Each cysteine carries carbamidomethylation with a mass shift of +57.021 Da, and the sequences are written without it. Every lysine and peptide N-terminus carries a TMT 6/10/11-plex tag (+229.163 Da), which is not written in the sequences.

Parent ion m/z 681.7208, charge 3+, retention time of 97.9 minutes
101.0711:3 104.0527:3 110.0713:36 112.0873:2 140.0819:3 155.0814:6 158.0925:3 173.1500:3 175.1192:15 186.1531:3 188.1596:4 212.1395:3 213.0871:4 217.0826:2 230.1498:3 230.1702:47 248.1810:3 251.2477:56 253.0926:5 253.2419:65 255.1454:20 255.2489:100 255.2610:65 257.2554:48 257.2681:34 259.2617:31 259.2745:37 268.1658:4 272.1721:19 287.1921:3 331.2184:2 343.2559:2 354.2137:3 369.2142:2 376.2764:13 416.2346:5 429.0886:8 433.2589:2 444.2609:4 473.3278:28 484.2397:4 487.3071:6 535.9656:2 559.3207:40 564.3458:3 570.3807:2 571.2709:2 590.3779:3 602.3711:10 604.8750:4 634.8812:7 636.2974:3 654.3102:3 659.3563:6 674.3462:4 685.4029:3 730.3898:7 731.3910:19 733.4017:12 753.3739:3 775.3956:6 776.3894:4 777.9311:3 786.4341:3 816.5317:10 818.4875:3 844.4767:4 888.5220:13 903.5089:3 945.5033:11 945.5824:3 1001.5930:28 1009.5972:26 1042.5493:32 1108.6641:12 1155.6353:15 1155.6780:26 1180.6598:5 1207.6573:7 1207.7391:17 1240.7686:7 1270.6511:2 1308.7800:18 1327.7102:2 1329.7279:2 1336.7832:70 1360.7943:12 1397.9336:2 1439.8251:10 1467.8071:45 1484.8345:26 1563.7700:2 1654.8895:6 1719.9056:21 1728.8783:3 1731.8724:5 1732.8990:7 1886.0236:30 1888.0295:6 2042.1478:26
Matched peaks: y(1) +R = 175.1192, y(2) +P = 272.1721, y(5) +STV = 559.3207, y(6) +D = 674.3462, y(7) +T = 775.3956, y(9) +GL = 945.5033, y(10) +P = 1042.5493, y(11) +I = 1155.6353, y(12) +D = 1270.6511, b(1) +G = 287.1921, b(2) +E = 416.2346, b(4) +KD = 888.5220, b(5) +I = 1001.5930, b(7) +PG = 1155.6780, b(8)(2+) +L = 634.8812, b(9)(2+) +T = 685.4029, b(10) +D = 1484.8345, b(11)(2+) +S = 786.4341, y(1)-NH3 = 158.0925, y(2)-NH3 = 255.1454, y(3)-NH3 = 354.2137, b(10)-NH3 = 1467.8071, b(11)-NH3(2+) = 777.9311, b(12)-H2O = 1654.8895, internal IPG = 268.1658, internal PGLT = 369.2142, internal PGLTD = 484.2397, internal PGLTDS = 571.2709, imm R-NH3 = 112.0873, tag ion = 230.1702
Top hit: GEKDIPGLTDSTVPR, 99%
Mods: only the fixed ones
Calculated monoisotopic mass: 2042.1414 Da
Error: -0.4 ppm
Matched intensity: 29%
Bond coverage: 13 of 14
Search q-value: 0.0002
Source protein: 40S ribosomal protein S6 (A0A3Q2FT16)
Position in protein: 117-131
Residues whose order the peaks leave open: T12-V13

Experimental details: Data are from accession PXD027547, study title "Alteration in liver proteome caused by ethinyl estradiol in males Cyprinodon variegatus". The sample derives from Cyprinodon variegatus. Conditions of this sample: run type: fraction series; material: liver; sex: male; TMT mix: 5 ethinyl estradiol 100 ng/L pools and 5 solvent control (DMSO) pools; time: 7 days exposure. Enzyme used for proteolysis: trypsin. Which instrument? LTQ Orbitrap Elite.